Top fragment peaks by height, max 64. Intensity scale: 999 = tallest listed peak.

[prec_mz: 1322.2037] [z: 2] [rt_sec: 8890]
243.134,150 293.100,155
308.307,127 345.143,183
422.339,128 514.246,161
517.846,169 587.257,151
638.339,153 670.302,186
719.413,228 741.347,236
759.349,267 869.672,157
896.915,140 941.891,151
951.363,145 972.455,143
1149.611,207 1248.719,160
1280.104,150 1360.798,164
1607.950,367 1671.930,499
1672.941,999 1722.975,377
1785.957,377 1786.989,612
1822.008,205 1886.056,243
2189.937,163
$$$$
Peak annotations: 719.41 is y6 | 1360.80 is y12 | 1671.93 is y15 | 1785.96 is y16 | 243.13 is b2 | 587.26 is b5 | 759.35 is b7 | 972.46 is b9 | 670.30 is b6-18 | 741.35 is b7-18 | 1672.94 is y15+i
Plausible peptides:
1. EISQETAVNPVDIVSTLQALQM(ox)LK, probability 90%
Mods: oxidation on M22
Elemental formula: C114H195N29O40S
Share of listed intensity explained: 45%
Cleavages seen: 7 of 23
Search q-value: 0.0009
Precursor neutral mass: 2642.393 Da
Order not fixed by the main ion series: E1-I2, S3-E5, T6-A7, P10-D12, I13-Q18, A19-K24

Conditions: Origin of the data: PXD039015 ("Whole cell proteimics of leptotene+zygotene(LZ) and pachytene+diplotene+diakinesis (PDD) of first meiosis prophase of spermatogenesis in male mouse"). The sample derives from Mus musculus. Peptides were produced with trypsin as the protease. Peptides were fragmented with HCD and the spectra were recorded on Q Exactive Plus.